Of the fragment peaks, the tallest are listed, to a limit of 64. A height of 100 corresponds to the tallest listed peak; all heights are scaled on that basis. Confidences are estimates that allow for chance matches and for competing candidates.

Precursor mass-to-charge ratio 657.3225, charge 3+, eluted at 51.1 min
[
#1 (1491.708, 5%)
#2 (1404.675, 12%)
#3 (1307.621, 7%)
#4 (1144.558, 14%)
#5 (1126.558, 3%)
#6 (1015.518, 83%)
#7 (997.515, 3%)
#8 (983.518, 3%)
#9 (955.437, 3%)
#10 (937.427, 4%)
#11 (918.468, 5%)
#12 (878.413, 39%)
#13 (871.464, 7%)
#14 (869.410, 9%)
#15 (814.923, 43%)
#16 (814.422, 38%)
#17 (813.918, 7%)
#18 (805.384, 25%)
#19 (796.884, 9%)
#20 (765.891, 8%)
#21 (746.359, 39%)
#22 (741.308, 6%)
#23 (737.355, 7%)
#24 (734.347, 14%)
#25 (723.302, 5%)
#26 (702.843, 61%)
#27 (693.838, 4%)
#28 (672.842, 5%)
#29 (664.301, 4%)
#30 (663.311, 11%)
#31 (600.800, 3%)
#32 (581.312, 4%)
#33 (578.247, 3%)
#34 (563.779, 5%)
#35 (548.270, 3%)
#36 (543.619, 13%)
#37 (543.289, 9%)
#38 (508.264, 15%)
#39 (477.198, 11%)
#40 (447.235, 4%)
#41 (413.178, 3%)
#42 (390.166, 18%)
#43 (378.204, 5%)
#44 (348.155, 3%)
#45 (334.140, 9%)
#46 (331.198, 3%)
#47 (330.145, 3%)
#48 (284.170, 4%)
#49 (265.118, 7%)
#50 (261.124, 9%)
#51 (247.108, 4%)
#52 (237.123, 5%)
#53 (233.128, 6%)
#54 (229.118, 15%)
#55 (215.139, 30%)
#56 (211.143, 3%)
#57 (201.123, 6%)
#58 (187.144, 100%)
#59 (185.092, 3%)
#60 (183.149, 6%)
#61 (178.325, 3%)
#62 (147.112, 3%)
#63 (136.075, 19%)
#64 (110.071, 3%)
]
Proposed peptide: TIYTSPYEPIAASEYHK (0.99)
Mods: none; Monoisotopic mass: 1968.9469 Da; Share of listed intensity explained: 76%; Bond coverage: 14 of 16; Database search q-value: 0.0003; Taxon: Rhodotorula toruloides; Residues whose order the peaks leave open: T1-I2, S13-E14
Identified fragments: {"imm(H)": 110.071, "imm(Y)": 136.075, "y1+": 147.112, "int. PI-CO": 183.149, "int. SP": 185.092, "a2+": 187.144, "int. PI": 211.143, "b2+": 215.139, "int. PY-CO": 233.128, "int. YT-CO": 237.123, "int. YT-H2O": 247.108, "int. PY": 261.124, "int. YT": 265.118, "y2+": 284.170, "int. SPY-H2O": 330.145, "int. SPY": 348.155, "b3+": 378.204, "int. PYE": 390.166, "y3+": 447.235, "int. SPYE": 477.198, "y9++": 508.264, "b5-H2O+": 548.270, "y10-H2O++": 563.779, "y5+": 663.311, "y12-H2O++": 693.838, "y12++": 702.843, "y6+": 734.347, "y13-H2O++": 737.355, "y13++": 746.359, "y14++": 796.884, "y7+": 805.384, "y15-H2O++": 869.410, "y15++": 878.413, "y8+": 918.468, "b8-H2O+": 937.427, "b8+": 955.437, "y9-H2O+": 997.515, "y9+": 1015.518, "y10-H2O+": 1126.558, "y10+": 1144.558, "y11+": 1307.621, "y12+": 1404.675, "y13+": 1491.708}

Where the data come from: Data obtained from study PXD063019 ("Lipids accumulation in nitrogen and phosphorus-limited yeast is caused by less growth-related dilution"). The study covers Yarrowia lipolytica and Rhodotorula toruloides. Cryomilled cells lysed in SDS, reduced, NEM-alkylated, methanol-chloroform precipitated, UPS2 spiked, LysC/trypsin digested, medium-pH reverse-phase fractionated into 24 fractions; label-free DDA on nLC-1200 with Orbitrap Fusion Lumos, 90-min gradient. Recorded for this sample: strain: IFO0880; material: cells; method: label-free data-dependent acquisition, Orbitrap Fusion Lumos. The digestion used trypsin. The method of fragmentation was HCD.